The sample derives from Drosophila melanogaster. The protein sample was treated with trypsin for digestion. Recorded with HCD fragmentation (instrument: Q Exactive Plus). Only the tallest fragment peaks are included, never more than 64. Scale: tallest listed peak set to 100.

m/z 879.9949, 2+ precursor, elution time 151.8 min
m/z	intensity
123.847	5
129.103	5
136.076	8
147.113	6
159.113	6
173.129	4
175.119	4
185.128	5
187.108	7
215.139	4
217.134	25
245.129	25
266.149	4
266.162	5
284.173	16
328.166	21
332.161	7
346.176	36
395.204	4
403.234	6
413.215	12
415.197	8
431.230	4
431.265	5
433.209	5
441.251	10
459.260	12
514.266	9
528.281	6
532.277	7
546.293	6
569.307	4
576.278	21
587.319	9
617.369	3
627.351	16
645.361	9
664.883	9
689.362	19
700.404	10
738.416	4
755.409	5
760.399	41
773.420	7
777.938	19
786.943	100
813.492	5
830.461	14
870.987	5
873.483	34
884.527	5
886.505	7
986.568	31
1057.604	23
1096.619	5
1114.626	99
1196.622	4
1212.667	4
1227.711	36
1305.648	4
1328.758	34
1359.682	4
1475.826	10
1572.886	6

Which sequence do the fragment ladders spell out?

The precursor at m/z 879.9949 with charge 2+ has a neutral mass of 1757.975 Da.

y-ion series, C-terminus onward, starting at 19.018 (water plus a proton):
y1 147.113: +128.095 = K
y2 284.173: +137.060 = H
y3 413.215: +129.042 = E
y4 576.278: +163.063 = Y
y5 689.362: +113.084 = L/I
y6 760.399: +71.037 = A
y7 873.483: +113.084 = L/I
y8 986.568: +113.085 = L/I
y9 1057.604: +71.036 = A
y10 1114.626: +57.022 = G
y11 1227.711: +113.085 = L/I
y12 1328.758: +101.047 = T
y14 1572.886: +244.128 = a gap that could be F + P, or L/I + M
Step from the last y ion to MH+: 186.10 = a gap that could be W, or S + V

b ladder, starting at 1.007 for a proton, read from the N-terminus:
b2 187.108: +186.101 = a gap that could be S + V
b4 431.230: +244.122 = a gap that could be F + P, or L/I + M
b5 532.277: +101.047 = T
b6 645.361: +113.084 = L/I
b? 773.420: +128.059 = a gap that could be Q, or A + G
b? 886.505: +113.085 = L/I
b? 1475.826: +589.321 = an unread stretch
From: last b ion; to: whole peptide (MH+ - H2O); difference: 265.15 = a gap that could be H + K

Together the steps give {186.101}{244.122}TLGALLALYEHK, with each open stretch written as its mass. L is written for L/I.

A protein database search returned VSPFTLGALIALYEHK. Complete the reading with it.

186.101: VS, 186.100 by calculation
244.122: PF, 244.121 by calculation
The peptide's calculated mass is 1757.972 Da.

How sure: very high
Assigned peaks:
m/z 129.10: y1-H2O
m/z 136.08: imm. Y
m/z 147.11: y1
m/z 159.11: a2
m/z 185.13: internal AL
m/z 187.11: b2
m/z 215.14: internal TL
m/z 217.13: internal PF-CO
m/z 245.13: internal PF
m/z 266.15: b3-H2O
m/z 266.16: y2-H2O
m/z 284.17: y2
m/z 328.17: internal PFT-H2O
m/z 332.16: internal SPF
m/z 346.18: internal PFT
m/z 395.20: y3-H2O
m/z 403.23: a4
m/z 413.22: y3
m/z 431.23: b4
m/z 433.21: internal SPFT
m/z 459.26: internal PFTL
m/z 514.27: b5-H2O
m/z 532.28: b5
m/z 576.28: y4
m/z 587.32: internal PFTLGA
m/z 617.37: a6
m/z 627.35: b6-H2O
m/z 645.36: b6
m/z 664.88: y12^2
m/z 689.36: y5
m/z 738.42: y13^2
m/z 755.41: b8-H2O
m/z 760.40: y6
m/z 773.42: b8
m/z 777.94: y14-H2O^2
m/z 786.94: y14^2
m/z 830.46: y15^2
m/z 870.99: precursor-H2O^2
m/z 873.48: y7
m/z 886.51: b9
m/z 986.57: y8
m/z 1057.60: y9
m/z 1096.62: y10-H2O
m/z 1114.63: y10
m/z 1227.71: y11
m/z 1328.76: y12
m/z 1475.83: b14
m/z 1572.89: y14